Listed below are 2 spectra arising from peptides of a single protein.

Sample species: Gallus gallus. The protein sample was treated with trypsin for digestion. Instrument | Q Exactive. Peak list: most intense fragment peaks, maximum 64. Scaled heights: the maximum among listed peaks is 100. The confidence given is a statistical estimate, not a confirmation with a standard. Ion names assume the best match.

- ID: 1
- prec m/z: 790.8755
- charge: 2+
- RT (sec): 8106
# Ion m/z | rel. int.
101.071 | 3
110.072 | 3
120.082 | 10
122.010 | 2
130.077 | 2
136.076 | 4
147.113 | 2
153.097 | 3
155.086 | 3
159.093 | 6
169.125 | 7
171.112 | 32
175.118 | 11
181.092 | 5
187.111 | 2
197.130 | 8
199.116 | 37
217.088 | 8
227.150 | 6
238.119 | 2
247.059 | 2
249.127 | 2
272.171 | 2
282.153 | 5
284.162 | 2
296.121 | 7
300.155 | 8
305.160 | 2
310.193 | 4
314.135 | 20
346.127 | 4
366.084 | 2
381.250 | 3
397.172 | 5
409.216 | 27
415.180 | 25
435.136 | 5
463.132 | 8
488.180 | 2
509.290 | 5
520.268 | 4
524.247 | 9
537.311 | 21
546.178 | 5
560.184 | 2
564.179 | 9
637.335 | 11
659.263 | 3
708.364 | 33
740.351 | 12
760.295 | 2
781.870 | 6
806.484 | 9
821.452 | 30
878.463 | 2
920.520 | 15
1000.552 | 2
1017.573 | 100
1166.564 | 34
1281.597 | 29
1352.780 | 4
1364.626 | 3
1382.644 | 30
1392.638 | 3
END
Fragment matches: 120.08 = immonium F; 171.11 = a2+; 175.12 = y1+; 197.13 = internal PV; 247.06 = internal C(mmts)P; 300.16 = b3+; 305.16 = y2-NH3+; 314.14 = internal PTD; 346.13 = internal C(mmts)PV; 381.25 = internal PVIA; 397.17 = b4-H2O+; 409.22 = y3+; 415.18 = b4+; 463.13 = internal PTDC(mmts); 509.29 = y9++; 524.25 = y4+; 560.18 = internal PTDC(mmts)P; 564.18 = b5+; 637.34 = y5+; 708.36 = y6+; 740.35 = y13++; 760.30 = b7+; 781.87 = precursor-H2O++; 821.45 = y7+; 920.52 = y8+; 1000.55 = y9-NH3+; 1017.57 = y9+; 1166.56 = y10+; 1281.60 = y11+; 1364.63 = y12-H2O+; 1382.64 = y12+
Sequence: TPTDC(mmts)PVIAIDSFR
How sure: firm, 99%
Lower-ranked matches: none found

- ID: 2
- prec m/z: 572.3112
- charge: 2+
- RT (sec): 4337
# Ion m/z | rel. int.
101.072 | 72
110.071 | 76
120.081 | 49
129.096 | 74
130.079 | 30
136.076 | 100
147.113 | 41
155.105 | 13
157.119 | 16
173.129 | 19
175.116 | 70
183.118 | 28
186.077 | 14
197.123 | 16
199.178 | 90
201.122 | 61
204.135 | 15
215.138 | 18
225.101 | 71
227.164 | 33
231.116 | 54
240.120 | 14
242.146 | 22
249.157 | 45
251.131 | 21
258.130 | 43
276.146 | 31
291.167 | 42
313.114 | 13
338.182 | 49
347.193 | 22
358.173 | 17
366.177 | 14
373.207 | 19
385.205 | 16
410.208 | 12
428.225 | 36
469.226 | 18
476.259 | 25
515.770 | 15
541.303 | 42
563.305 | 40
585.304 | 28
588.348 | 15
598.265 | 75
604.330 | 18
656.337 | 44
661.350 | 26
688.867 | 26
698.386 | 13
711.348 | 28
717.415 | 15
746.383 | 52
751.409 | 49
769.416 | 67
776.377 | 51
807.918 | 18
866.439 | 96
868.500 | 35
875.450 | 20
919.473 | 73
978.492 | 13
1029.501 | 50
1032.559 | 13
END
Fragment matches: 101.07 = a1+; 110.07 = immonium H; 120.08 = immonium F; 147.11 = y1+; 204.14 = y2+; 291.17 = y3+; 338.18 = internal LHS; 358.17 = b3-NH3+; 366.18 = internal DLH; 428.23 = y4+; 563.31 = precursor-H2O++; 585.30 = b5-H2O+; 656.34 = y6+; 698.39 = b6-H2O+; 751.41 = y7-H2O+; 769.42 = y7+
Sequence: QFVLDLHSGK
How sure: firm, 99%
Lower-ranked matches: none found

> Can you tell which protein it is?
Endoplasmic reticulum resident protein 44 (ERP44, A0A8V0XZJ3).

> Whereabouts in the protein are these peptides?
TPTDCPVIAIDSFR (313-326), QFVLDLHSGK (345-354).

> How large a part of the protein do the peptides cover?
6% of the protein: 24 of 405 residues.